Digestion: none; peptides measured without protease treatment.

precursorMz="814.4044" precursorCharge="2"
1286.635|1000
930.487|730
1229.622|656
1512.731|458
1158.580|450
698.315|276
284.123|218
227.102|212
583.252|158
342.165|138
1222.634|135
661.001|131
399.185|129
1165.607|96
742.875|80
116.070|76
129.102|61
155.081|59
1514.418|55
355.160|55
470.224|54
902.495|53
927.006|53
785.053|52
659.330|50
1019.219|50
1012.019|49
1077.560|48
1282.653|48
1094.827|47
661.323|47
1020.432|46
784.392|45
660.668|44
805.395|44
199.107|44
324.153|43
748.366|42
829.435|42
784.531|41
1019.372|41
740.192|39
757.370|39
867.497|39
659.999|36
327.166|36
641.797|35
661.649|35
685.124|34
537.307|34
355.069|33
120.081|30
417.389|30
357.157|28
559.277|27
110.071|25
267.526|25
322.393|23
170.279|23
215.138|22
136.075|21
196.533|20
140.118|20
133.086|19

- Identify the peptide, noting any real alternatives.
  TPM[Oxidation]LMRALPMAGPEP (highly likely)

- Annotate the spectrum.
  116.070 → y1
155.081 → GP internal
199.107 → b2
227.102 → y2-H2O
284.123 → GPE internal
324.153 → y3-H2O
342.165 → y3
355.160 → AGPE internal
357.157 → PMAG internal
399.185 → y4
470.224 → y5
583.252 → y6-H2O
698.315 → y7
805.395 → parent-H2O^2+
902.495 → a8
930.487 → b8
1158.580 → b10
1222.634 → b12-CH4SO
1229.622 → b11
1282.653 → y12
1286.635 → b12
1512.731 → b14

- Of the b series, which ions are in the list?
  b2, b8, b10, b11, b12 and b14.

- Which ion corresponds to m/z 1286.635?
  Ion b12 is the peak at m/z 1286.635: the first 12 residues (TPMLMRALPMAG), charge 1+.

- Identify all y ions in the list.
  y1, y3, y4, y5, y7 and y12.

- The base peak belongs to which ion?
  m/z 1286.635 is assigned as b12, that is, the first 12 residues (TPMLMRALPMAG), charge 1+.